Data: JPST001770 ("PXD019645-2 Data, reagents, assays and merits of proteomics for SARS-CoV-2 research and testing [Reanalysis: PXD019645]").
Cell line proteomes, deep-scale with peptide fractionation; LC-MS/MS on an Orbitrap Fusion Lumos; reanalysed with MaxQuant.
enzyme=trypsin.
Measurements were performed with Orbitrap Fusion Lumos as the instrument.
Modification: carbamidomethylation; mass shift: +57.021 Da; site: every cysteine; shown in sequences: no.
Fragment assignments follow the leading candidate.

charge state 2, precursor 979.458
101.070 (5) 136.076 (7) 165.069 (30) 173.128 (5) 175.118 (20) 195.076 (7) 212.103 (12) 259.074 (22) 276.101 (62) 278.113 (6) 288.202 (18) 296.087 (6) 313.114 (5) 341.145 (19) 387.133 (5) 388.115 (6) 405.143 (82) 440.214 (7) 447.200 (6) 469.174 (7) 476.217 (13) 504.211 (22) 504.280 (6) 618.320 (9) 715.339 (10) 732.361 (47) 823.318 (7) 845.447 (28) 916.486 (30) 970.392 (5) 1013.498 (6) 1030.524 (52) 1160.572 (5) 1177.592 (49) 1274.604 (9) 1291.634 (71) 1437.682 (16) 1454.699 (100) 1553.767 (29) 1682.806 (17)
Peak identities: y12 (1454.699); b3 (405.143); y11 (1291.634); b2 (276.101); y9 (1030.524); y10 (1177.592); y6 (732.361); y8 (916.486); y13 (1553.767); y7 (845.447); b4 (504.211); b2-NH3 (259.074); y1 (175.118); b3-CH4SO (341.145); y2 (288.202); y14 (1682.806); y12-NH3 (1437.682); a4 (476.217); b2-CH4SO (212.103); y6-NH3 (715.339); y11-NH3 (1274.604); y5 (618.320); b4-CH4SO (440.214); imm. Y (136.076); int(YN) (278.113); y4 (504.280); y9-NH3 (1013.498); int(NFNA) (447.200); b3-NH3 (388.115); b3-H2O (387.133); y10-NH3 (1160.572); imm. Q (101.070)
First choice: M[Oxidation]QEVYNFNAINNSEIR (confidence 0.99)
PTMs: oxidation on M1; Calculated mass: 1956.9000 Da; Bond coverage: 13 of 15; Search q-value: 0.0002; Observed mass: 1956.901 Da